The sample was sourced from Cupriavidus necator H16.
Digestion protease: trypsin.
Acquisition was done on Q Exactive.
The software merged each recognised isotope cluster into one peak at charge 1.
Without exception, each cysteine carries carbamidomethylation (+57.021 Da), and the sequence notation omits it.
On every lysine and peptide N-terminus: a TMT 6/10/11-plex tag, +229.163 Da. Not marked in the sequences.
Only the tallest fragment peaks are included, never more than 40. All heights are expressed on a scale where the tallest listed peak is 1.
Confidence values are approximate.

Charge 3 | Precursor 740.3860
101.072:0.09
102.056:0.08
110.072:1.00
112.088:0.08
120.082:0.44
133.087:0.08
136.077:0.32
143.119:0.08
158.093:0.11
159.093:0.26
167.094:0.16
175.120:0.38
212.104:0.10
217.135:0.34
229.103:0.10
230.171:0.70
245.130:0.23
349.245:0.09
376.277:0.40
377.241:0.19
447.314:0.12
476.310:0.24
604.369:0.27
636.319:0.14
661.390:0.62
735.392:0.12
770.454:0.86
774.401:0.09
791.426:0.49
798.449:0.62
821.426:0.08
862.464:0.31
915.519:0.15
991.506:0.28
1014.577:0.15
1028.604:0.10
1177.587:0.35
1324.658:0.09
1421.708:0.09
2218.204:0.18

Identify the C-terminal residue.
Arginine, written R.

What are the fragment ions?
ion	m/z
immonium Q	101.072
immonium E	102.056
immonium H	110.072
immonium R-NH3	112.088
immonium F	120.082
y(1)-NH3	158.093
immonium W	159.093
y(1)	175.120
internal PF-CO	217.135
internal PM	229.103
whole tag	230.171
internal PF	245.130
a(1)	349.245
b(1)	377.241
b(2)	476.310
b(3)	604.369
b(4)	661.390
a(5)	770.454
y(6)-NH3	774.401
y(6)	791.426
b(5)	798.449
y(7)	862.464
y(8)	991.506
y(9)	1177.587
y(10)	1324.658
y(11)	1421.708

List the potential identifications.
FVQGHPFWEAPMFLQR (high, 99%)

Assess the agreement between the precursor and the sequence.
Calculated m/z 740.3856 implies an error of +0.6 ppm.

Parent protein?
NAD-reducing hydrogenase HoxS subunit beta (hoxH, P22320), residues 45 to 60.